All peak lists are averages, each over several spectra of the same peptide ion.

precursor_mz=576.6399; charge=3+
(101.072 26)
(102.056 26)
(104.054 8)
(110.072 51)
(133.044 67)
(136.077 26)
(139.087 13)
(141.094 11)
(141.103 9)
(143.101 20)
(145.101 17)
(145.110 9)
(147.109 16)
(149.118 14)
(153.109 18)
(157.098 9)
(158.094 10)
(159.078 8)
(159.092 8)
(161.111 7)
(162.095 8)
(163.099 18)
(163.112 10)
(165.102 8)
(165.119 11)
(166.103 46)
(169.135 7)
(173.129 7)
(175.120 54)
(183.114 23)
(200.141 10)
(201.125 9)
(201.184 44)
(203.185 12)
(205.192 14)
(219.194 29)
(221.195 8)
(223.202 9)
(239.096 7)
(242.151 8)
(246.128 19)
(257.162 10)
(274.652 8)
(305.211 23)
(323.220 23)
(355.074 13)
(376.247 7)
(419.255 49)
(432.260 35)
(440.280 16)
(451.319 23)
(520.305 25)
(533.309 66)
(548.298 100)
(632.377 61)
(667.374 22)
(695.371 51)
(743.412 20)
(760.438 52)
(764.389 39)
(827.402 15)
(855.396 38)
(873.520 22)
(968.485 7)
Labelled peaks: 175.120: y1 +R | 432.260: y4 +GTV | 533.309: y5 +T | 632.377: y6 +V | 760.438: y7 +Q | 873.520: y8 +I | 419.255: b1 +[iTRAQ8plex]-N | 548.298: b2 +E | 695.371: b3 +F | 855.396: b4 +C[Carbamidomethyl] | 968.485: b5 +I | 158.094: y1-NH3 | 257.162: y2-NH3 | 743.412: y7-NH3 | 520.305: a2 | 667.374: a3 | 827.402: a4 | 159.078: int TG | 173.129: int VT-CO | 183.114: int VT-H2O | 201.125: int VT | 242.151: int IQ | 101.072: immonium Q | 102.056: immonium E | 133.044: immonium C(cam) | 305.211: whole tag
Match: [iTRAQ8plex]-NEFC[Carbamidomethyl]IQVTGTVR (confidence 99%)
Calculated mass: 1726.8979 Da; Share of listed intensity explained: 57%; Backbone bonds with an ion: 9 of 11; Taxon: Escherichia coli

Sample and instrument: The material is from Escherichia coli. Precursor fragmentation: HCD.